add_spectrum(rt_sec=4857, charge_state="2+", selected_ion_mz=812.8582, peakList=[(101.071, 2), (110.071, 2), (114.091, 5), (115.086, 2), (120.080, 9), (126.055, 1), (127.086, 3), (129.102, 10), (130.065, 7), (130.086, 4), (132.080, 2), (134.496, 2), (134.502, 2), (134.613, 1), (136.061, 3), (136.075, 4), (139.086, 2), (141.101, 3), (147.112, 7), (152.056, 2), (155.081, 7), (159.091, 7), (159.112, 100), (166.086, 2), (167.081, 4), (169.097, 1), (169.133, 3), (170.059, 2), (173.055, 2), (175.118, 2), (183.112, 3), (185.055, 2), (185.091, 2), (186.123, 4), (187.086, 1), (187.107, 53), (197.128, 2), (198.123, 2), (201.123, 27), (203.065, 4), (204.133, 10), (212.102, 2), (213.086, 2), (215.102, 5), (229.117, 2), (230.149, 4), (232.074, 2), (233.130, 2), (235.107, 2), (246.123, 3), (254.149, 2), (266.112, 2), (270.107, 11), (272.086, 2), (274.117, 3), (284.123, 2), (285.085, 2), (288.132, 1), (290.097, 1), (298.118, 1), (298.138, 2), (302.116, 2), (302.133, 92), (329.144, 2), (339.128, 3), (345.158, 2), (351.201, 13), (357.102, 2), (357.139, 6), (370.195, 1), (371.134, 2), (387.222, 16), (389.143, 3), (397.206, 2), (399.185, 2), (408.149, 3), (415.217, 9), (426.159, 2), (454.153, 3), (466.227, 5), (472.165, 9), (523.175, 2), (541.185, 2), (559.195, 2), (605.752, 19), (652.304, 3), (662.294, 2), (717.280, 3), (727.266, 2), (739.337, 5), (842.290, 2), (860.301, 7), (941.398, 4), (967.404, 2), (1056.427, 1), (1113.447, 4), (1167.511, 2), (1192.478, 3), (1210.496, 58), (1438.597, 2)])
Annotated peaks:
m/z 147.112: y1
m/z 204.133: y2
m/z 351.201: y3
m/z 466.227: y4
m/z 652.304: y5
m/z 739.337: y6
m/z 941.398: y8
m/z 1056.427: y9
m/z 1113.447: y10
m/z 1210.496: y11
m/z 605.752: y11^2
m/z 662.294: y12^2
m/z 1438.597: y13
m/z 187.107: b2
m/z 302.133: b3
m/z 415.217: b4
m/z 129.102: y1-18
m/z 130.086: y1-17
m/z 186.123: y2-18
m/z 1192.478: y11-18
m/z 169.097: b2-18
m/z 284.123: b3-18
m/z 397.206: b4-18
m/z 159.112: a2
m/z 387.222: a4
m/z 127.086: internal-PG-28
m/z 155.081: internal-PG
m/z 173.055: internal-GD
m/z 185.055: internal-DS-18
m/z 201.123: internal-DI-28
m/z 203.065: internal-DS
m/z 215.102: internal-VD
m/z 229.117: internal-DI
m/z 246.123: internal-SW-28
m/z 270.107: internal-PGD
m/z 272.086: internal-SDS-18
m/z 274.117: internal-SW
m/z 290.097: internal-SDS
m/z 357.139: internal-PGDS
m/z 371.134: internal-DSW-18
m/z 389.143: internal-DSW
m/z 472.165: internal-PGDSD
m/z 559.195: internal-PGDSDS
m/z 120.080: immonium F
m/z 159.091: immonium W
Likeliest peptide: SVDIPGDSDSWDFGK
ID confidence: 99%
Alternative assignments: none in contention
PTMs: none | Molecular formula: C71H101N17O27 | Calculated mass: 1623.7053 Da | Explained intensity: 80% | Backbone bonds with an ion: 12 of 14 | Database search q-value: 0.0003 | Protein: S-formylglutathione hydrolase (Bm6684, A0A0K0JP74) | Location: 89-103 | Observed mass: 1623.702 Da

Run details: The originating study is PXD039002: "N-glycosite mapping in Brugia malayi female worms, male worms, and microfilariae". Origin (species): Brugia malayi. Experimental condition: material: microfilariae; time: microfilariae; treatment: PNGase F deglycosylation in 18O water; extract: total tryptic peptides (no enrichment). The proteins underwent trypsin digestion. Acquired on Q Exactive with HCD.